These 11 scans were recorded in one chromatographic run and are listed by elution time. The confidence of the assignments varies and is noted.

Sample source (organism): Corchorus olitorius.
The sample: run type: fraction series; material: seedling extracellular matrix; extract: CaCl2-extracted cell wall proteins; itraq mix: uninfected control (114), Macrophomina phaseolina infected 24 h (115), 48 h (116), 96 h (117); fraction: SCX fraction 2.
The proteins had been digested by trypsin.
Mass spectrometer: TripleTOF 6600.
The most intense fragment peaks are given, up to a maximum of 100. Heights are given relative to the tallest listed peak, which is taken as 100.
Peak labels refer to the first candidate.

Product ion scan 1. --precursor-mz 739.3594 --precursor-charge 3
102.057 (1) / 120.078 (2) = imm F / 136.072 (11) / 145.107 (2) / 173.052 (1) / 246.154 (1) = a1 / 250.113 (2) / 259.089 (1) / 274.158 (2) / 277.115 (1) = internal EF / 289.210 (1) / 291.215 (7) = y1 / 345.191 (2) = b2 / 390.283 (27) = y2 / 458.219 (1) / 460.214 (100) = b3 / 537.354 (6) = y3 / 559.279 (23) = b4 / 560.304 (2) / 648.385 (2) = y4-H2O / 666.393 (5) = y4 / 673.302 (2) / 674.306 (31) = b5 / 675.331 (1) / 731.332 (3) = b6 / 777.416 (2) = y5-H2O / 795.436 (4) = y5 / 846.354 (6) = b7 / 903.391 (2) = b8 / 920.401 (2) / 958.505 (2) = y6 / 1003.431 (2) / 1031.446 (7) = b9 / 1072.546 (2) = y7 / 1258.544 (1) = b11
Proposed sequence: (itraq4)-EADVDGDGQINYEEFVK(itraq4) [very high, 99%]

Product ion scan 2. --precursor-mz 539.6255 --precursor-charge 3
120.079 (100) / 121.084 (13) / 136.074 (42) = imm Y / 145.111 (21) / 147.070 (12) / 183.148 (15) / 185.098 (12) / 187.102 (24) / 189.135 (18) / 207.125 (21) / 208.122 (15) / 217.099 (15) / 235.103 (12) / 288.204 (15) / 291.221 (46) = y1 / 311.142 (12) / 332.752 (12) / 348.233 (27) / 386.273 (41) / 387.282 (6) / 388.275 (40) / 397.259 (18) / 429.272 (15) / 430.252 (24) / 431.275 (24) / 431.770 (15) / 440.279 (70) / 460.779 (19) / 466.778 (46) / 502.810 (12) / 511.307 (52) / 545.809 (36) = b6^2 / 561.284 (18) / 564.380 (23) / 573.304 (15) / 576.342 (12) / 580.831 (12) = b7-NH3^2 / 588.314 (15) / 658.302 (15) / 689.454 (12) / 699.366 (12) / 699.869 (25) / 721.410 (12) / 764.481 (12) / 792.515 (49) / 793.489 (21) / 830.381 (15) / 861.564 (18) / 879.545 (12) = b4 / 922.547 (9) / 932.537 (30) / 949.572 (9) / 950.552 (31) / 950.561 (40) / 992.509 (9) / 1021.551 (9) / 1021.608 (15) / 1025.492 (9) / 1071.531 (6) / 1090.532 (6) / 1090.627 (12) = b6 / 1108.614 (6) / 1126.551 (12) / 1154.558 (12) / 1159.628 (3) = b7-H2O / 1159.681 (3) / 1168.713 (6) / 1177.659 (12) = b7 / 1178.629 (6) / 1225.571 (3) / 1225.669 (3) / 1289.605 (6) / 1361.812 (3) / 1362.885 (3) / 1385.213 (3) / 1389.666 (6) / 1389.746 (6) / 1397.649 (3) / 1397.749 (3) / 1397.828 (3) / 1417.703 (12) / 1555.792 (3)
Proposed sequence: (itraq4)-YK(itraq4)WIPNSC(mmts)K(itraq4) [moderate, 75%]

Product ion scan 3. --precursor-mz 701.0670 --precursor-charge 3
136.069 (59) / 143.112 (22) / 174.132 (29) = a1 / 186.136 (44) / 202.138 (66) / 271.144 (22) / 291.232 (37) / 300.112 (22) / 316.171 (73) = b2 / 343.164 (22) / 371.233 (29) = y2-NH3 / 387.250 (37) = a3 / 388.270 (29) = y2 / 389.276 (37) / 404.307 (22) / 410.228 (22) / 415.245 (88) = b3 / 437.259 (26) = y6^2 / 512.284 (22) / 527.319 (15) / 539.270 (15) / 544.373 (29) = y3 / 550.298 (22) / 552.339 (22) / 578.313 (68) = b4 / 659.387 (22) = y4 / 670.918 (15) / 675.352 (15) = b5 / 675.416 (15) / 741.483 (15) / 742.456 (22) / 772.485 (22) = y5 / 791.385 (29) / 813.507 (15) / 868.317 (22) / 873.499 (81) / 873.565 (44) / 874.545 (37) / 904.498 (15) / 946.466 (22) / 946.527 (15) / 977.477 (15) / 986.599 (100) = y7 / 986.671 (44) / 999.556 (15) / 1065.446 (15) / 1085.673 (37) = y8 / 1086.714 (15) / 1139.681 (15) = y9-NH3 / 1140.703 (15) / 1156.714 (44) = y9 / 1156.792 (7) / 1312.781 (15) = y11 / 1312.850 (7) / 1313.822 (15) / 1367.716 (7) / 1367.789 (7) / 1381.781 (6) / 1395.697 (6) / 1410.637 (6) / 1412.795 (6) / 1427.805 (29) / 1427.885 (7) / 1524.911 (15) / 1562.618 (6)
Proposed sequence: (itraq4)-GNVYPNGVAVITLDRPK(itraq4) [very high, 99%]

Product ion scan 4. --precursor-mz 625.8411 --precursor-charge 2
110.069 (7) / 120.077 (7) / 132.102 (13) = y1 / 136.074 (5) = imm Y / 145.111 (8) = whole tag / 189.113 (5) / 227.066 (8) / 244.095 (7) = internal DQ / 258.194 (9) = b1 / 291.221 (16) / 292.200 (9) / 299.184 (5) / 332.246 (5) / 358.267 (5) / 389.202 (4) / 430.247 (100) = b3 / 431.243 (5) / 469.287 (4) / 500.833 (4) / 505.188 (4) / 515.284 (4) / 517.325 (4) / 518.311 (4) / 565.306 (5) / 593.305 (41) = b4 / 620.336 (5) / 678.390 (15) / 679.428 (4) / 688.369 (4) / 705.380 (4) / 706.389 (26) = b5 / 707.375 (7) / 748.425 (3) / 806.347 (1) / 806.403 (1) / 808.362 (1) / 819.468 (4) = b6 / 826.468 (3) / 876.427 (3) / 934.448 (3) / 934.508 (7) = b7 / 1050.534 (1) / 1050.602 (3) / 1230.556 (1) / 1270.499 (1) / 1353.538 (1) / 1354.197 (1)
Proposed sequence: (itraq4)-LGDYLIDQGL [very high, 99%]

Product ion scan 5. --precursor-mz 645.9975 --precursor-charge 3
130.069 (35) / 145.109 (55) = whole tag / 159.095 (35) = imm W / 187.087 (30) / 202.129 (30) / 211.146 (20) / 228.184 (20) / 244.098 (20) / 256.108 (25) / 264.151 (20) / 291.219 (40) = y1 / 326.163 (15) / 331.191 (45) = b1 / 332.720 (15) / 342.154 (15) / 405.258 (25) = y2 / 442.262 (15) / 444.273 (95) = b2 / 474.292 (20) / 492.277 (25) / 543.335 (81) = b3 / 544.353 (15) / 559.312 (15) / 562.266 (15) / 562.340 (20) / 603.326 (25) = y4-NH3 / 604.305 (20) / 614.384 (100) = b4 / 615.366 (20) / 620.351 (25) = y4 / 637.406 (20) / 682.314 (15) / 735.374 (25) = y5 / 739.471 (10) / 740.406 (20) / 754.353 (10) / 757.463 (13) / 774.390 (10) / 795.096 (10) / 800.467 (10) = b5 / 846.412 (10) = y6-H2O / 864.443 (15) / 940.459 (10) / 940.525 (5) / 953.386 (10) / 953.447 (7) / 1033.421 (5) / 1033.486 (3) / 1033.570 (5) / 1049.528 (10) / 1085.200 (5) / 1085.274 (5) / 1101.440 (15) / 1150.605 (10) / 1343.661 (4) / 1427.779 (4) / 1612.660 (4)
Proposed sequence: (itraq4)-WIVAWSNAEDQSNK(itraq4) [very high, 99%]

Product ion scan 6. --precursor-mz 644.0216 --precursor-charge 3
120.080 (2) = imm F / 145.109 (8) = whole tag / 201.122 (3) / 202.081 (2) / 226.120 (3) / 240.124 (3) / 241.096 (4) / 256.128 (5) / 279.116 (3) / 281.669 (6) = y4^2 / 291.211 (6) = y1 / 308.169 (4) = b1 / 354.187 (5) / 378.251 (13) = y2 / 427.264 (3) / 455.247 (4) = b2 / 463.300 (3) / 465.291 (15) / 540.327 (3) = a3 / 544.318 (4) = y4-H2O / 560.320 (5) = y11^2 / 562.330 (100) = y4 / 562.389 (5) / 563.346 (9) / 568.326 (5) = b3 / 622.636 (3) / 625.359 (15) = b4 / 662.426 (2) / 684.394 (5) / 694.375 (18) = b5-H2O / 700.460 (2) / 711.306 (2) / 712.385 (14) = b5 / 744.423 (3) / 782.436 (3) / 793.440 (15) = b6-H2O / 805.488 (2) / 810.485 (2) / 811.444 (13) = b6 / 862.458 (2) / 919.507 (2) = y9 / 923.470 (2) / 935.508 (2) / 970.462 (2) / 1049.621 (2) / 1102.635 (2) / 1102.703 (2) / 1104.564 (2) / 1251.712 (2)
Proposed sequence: (itraq4)-YFIGSVLSGGGSVPSSK(itraq4) [very high, 99%]

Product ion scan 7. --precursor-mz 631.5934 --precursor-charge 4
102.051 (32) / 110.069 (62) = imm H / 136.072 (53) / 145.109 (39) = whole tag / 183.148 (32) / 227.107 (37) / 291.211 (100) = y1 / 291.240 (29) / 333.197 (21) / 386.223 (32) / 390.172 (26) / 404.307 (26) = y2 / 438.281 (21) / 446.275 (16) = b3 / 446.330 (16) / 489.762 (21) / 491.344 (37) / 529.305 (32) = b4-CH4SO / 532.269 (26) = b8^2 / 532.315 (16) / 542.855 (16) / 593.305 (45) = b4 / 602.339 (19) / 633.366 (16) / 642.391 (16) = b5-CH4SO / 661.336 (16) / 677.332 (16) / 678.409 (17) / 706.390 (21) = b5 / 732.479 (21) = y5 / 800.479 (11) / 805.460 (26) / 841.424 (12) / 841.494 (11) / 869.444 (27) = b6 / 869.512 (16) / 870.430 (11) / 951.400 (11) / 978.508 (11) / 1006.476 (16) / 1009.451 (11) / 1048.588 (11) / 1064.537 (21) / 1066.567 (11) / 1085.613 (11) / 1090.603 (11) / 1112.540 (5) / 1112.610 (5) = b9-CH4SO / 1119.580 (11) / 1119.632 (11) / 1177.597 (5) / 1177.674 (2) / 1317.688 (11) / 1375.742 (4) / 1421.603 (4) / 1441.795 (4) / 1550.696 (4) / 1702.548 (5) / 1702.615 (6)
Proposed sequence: (itraq4)-TSLM(ox)LYHGIPEYEPLQSLK(itraq4) [high, 90%]

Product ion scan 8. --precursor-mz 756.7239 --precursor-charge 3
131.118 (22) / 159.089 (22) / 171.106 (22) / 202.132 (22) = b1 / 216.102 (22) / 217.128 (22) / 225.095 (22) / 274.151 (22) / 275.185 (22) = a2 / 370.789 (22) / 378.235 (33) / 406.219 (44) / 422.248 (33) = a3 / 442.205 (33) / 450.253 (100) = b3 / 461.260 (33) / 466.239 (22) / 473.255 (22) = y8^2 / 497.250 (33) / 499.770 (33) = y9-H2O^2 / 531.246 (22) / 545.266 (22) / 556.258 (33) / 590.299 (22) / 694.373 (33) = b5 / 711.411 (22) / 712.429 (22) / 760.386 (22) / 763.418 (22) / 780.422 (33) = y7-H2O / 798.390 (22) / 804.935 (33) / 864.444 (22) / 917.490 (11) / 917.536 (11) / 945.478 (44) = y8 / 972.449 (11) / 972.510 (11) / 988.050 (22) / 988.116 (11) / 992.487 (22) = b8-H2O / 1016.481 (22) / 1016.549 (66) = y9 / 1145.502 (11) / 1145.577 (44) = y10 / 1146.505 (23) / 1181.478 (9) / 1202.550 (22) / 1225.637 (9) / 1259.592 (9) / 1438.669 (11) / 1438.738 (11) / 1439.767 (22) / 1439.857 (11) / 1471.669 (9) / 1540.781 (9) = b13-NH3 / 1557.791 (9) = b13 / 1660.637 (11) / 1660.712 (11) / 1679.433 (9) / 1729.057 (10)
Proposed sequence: (itraq4)-GTFPFSQTLEAFSHLQTGR [high, 90%]

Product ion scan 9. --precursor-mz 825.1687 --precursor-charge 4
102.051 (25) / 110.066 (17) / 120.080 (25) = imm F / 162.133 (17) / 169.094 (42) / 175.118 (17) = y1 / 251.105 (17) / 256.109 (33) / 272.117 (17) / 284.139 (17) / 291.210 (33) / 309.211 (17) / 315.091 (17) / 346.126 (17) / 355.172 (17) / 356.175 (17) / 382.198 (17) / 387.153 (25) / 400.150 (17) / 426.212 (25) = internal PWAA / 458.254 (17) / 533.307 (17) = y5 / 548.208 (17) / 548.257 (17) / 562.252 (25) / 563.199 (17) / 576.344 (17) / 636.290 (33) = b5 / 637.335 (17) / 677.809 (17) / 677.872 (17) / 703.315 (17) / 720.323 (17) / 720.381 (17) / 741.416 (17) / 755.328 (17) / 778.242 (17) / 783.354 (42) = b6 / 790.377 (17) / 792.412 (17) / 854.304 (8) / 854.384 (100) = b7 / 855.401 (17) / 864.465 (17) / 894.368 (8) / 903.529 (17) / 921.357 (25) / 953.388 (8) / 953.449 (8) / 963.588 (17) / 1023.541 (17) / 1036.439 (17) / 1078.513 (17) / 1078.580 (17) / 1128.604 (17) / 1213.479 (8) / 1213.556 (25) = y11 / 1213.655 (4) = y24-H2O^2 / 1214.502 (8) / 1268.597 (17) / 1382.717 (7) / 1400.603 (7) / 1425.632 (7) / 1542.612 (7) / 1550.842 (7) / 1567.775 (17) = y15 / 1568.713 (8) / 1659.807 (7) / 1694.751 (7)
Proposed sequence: (itraq4)-SM(ox)DAAFAPAIAAGIPWAAVLGNHDQEGTLSR [low, 60%]

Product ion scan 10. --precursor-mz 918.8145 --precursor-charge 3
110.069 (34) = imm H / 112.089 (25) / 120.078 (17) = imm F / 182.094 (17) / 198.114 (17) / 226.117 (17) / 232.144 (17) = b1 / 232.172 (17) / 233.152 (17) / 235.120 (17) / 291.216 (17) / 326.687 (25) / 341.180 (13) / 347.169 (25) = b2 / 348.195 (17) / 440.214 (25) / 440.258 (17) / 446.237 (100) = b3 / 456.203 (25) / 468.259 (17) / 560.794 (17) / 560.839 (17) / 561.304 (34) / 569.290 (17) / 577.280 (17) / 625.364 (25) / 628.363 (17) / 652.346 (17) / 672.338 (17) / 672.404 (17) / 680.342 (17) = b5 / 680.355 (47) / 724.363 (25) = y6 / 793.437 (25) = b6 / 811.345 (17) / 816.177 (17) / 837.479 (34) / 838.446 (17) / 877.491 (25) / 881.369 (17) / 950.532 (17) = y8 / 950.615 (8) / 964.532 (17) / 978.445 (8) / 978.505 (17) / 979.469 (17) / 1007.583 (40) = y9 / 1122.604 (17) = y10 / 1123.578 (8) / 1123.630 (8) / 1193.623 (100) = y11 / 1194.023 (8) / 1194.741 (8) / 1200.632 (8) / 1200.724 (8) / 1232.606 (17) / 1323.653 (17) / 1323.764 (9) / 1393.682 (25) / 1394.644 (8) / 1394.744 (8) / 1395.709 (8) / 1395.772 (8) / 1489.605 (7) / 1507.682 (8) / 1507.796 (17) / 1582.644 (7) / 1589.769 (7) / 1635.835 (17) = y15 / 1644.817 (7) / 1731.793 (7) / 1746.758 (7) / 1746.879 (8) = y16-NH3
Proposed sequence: (itraq4)-SDVPHITPQELAEADGILFGFPTR [high, 90%]

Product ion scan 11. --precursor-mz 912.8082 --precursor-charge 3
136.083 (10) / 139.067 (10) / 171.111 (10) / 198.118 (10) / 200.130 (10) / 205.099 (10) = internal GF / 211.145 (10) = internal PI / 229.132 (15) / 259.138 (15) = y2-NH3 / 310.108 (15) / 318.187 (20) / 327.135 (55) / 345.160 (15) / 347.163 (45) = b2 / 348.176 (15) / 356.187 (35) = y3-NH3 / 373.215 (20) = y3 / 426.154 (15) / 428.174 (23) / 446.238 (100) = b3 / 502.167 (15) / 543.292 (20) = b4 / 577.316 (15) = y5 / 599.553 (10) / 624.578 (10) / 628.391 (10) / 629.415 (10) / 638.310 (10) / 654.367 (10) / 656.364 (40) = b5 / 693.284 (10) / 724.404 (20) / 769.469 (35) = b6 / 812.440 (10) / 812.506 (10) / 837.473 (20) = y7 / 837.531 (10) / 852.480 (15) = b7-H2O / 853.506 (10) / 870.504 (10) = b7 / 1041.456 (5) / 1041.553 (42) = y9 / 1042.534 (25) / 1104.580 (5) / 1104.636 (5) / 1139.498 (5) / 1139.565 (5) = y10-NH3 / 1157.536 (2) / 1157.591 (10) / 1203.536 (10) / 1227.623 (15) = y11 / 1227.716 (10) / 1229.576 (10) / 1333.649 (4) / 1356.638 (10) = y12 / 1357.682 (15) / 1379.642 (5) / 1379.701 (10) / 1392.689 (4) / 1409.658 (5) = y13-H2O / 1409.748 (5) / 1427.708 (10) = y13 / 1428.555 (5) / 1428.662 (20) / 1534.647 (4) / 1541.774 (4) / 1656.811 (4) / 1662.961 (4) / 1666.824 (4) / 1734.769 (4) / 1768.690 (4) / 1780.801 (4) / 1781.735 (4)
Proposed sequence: (itraq4)-SDVPIITPNDLAEADGFIFGFPTR [very high, 99%]